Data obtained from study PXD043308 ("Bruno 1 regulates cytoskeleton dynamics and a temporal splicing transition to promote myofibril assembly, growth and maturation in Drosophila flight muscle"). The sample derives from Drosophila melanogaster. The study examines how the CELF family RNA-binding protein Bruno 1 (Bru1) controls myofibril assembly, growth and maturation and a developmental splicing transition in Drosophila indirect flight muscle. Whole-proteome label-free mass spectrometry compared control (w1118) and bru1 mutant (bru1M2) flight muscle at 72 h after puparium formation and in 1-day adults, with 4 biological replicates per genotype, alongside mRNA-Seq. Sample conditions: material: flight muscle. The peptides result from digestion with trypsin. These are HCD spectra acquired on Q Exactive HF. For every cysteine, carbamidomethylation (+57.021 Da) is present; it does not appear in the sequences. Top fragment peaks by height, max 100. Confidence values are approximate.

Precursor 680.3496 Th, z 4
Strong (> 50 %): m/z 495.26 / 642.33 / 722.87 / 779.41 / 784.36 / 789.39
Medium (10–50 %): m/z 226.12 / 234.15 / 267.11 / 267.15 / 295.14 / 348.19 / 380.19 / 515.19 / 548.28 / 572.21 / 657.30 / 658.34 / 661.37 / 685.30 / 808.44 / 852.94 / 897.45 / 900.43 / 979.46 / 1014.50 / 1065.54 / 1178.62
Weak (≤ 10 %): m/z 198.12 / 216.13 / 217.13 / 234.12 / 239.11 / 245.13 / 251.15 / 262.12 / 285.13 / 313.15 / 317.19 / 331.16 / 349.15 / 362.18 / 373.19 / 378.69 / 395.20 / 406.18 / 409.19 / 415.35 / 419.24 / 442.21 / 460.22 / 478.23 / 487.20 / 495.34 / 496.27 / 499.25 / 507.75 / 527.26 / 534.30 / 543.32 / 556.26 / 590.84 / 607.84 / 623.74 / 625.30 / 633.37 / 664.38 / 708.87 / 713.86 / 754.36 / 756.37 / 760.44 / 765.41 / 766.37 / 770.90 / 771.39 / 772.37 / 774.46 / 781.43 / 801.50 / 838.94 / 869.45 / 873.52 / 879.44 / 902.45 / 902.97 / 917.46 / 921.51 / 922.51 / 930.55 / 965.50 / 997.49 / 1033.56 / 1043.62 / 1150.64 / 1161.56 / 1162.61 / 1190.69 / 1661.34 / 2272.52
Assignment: DDFHGLVLPAIHEIFPQFFFNSK
Confidence: high, 99%
Modifications: none | Formula: C132H184N30O33 | Calculated monoisotopic mass: 2717.3642 Da | Mass error: +1.9 ppm | Explained intensity: 86% | Cleavages seen: 17 of 22 | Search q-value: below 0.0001 | Protein: Larval serum protein 1 alpha chain (Lsp1alpha, P11995) | Residues: 150-172 | Stretches of unproven order: D1-H4, P9-A10, S22-K23
Interpreted peaks:
198.12,PQ-CO internal
216.13,y2-H2O
217.13,FP-CO internal
226.12,PQ internal
234.12,FN-CO internal
234.15,y2
239.11,HE-CO internal
245.13,FP internal
251.15,IH internal
262.12,FN internal
267.11,HE internal
267.15,FF-CO internal
285.13,FH internal
295.14,FF internal
313.15,y5-NH3++
331.16,y3-NH3
348.19,y3
349.15,FNS internal
362.18,IHE-H2O internal
373.19,FPQ internal
380.19,IHE internal
395.20,y6++
409.19,FFN internal
419.24,PAIH internal
442.21,FFF internal
478.23,y4-NH3
487.20,a4
495.26,y4
499.25,y8-NH3++
507.75,y8++
515.19,b4
527.26,HEIF internal
548.28,PAIHE internal
556.26,FFFN internal
572.21,b5
625.30,y5-NH3
642.33,y5
657.30,a6
658.34,b12++
661.37,PAIHEI internal
685.30,b6
713.86,b13-H2O++
722.87,b13++
756.37,a7
771.39,y6-H2O
772.37,y6-NH3
779.41,b14++
784.36,b7
789.39,y6
852.94,b15++
869.45,a8
879.44,b8-H2O
897.45,b8
900.43,y7-NH3
917.46,y7
965.50,b17++
997.49,y8-NH3
1014.50,y8
1065.54,b10
1162.61,y20-NH3++
1178.62,b11